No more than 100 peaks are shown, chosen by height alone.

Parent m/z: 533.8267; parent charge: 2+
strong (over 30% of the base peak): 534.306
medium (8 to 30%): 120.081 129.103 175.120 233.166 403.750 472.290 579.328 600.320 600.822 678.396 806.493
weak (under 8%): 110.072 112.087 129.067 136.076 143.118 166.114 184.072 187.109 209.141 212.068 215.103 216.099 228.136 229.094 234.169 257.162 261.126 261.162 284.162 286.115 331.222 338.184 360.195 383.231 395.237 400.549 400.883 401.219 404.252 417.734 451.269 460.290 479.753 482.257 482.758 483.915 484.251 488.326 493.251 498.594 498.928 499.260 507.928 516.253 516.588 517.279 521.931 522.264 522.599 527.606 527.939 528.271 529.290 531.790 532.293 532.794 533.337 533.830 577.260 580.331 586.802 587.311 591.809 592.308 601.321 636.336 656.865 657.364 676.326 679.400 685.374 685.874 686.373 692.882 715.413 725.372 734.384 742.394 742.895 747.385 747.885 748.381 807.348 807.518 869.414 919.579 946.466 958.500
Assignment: FIKVQIYR (confidence 99%)
Modified residues: none
Formula: C52H83N13O11
Bond coverage: 7 of 7
Taxon: Nitratidesulfovibrio vulgaris
Peak annotations: 112.09 immonium R-NH3, 120.08 immonium F, 136.08 immonium Y, 175.12 y1, 233.17 a2, 234.17 a2 isotope, 261.16 b2, 338.18 y2, 395.24 y6-NH3(2+), 403.75 y6(2+), 404.25 y6(2+) isotope, 451.27 y3, 460.29 y7(2+), 488.33 b4, 533.83 precursor(2+), 579.33 y4, 580.33 y4 isotope, 678.40 y5, 679.40 y5 isotope, 806.49 y6, 919.58 y7

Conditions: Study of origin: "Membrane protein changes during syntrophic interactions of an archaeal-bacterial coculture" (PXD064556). The study covers Nitratidesulfovibrio vulgaris str. Hildenborough and Methanococcus maripaludis S2. Proteolysis: trypsin. These are HCD spectra acquired on Orbitrap Exploris 480.